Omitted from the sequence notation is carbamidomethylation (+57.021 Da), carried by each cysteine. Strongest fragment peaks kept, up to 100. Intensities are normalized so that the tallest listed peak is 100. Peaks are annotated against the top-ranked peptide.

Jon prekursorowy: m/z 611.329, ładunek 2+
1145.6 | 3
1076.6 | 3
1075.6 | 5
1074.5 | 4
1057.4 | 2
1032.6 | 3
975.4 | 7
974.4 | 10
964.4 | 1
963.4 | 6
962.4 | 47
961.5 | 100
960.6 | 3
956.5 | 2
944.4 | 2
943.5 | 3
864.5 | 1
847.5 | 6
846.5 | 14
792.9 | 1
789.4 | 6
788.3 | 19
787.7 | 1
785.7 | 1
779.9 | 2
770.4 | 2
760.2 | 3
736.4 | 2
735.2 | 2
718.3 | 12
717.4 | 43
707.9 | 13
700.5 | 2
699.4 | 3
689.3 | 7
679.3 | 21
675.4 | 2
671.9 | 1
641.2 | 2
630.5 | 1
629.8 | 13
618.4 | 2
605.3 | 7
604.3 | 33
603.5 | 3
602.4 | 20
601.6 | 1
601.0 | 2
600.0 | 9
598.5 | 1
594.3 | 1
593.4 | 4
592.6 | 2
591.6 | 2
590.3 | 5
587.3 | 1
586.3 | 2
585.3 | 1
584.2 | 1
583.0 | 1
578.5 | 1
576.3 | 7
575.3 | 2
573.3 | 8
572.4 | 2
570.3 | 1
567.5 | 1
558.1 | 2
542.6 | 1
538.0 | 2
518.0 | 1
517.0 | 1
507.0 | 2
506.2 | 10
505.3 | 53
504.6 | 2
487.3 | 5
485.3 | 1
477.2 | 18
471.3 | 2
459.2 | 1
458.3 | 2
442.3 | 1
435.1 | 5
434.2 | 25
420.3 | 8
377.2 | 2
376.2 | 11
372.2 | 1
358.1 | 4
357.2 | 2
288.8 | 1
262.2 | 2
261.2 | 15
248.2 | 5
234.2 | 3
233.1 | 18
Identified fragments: y8 = 961.5; y4 or b4 = 505.3; y8+i = 962.4; y6 = 717.4; y5 = 604.3; y3 = 434.2; prec-H2O(2+) = 602.4; b7 = 788.3; a2 = 233.1; a4 = 477.2; b2 = 261.2; y7 = 846.5; y6+i = 718.3; b3 = 376.2; b8 = 974.4; a6 = 689.3; y5+i = 605.3; b8+i = 975.4; y7+i = 847.5; b7+i = 789.4; y2 = 248.2; b9 = 1075.6; y3+i = 435.1; a5 = 590.3; b3-H2O = 358.1; y9 = 1074.5; b9+i = 1076.6; y8-H2O = 943.5; b5 = 618.4; b3+i = 377.2
Plausible peptides:
  FLDELVAWTK (confident)
Explained intensity: 72% | Backbone bonds with an ion: 8 of 9 | From protein: Aldehyde dehydrogenase domain-containing protein (KP509_30G019200, A0A8T2R251) | Position in protein: 313-322 | Order not fixed by the main ion series: V6-A7

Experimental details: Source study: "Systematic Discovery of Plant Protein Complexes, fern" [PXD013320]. Sample source (organism): Ceratopteris richardii. Native protein complexes of fern (Ceratopteris richardii) frond extract were separated by size exclusion chromatography to profile co-fractionating proteins. Runs are consecutive fractions of a single separation, with no treatment comparison. Recorded for this sample: run type: fraction series; material: frond extract; extract: native extract, size exclusion chromatography. Digestion was done with trypsin. What were the spectra measured on? Orbitrap Fusion. Fragment masses are of low resolution, good to about 0.5 m/z.